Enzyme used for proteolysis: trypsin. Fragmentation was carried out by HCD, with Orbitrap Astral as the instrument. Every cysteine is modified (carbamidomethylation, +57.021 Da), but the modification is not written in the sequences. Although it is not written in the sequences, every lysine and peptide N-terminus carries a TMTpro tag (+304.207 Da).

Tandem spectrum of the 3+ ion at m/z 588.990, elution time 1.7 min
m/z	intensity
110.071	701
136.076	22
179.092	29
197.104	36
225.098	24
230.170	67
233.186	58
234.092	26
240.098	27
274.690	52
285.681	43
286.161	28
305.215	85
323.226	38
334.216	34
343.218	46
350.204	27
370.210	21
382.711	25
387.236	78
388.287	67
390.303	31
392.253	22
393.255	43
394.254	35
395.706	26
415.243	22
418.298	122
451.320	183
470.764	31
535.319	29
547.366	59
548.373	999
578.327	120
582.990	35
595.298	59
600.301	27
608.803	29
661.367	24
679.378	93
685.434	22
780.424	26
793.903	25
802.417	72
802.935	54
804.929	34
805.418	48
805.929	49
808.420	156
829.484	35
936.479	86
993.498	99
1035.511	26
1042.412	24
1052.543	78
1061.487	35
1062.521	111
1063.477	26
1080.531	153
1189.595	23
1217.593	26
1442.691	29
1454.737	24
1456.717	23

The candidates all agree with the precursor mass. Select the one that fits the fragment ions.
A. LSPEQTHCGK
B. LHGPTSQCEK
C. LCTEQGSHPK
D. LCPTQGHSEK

Chosen: C (LCTEQGSHPK). Matched b and y ion counts: 3 for A, 2 for B, 15 for C and 3 for D.

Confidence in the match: almost certain
Fragment ions: {"110.071": "H immonium", "197.104": "internal-SH-CO", "225.098": "internal-SH", "274.690": "y2++", "305.215": "cleaved tag", "343.218": "y3++", "390.303": "a1+", "415.243": "y5++", "418.298": "b1+", "451.320": "y1+", "470.764": "y6-NH3++", "548.373": "y2+", "578.327": "b2+", "582.990": "precursor-H2O+++", "661.367": "b3-H2O+", "679.378": "b3+", "685.434": "y3+", "780.424": "a4+", "808.420": "b4+", "829.484": "y5+", "936.479": "b5+", "993.498": "b6+", "1052.543": "a7+", "1062.521": "b7-H2O+", "1080.531": "b7+", "1189.595": "a8+", "1217.593": "b8+"}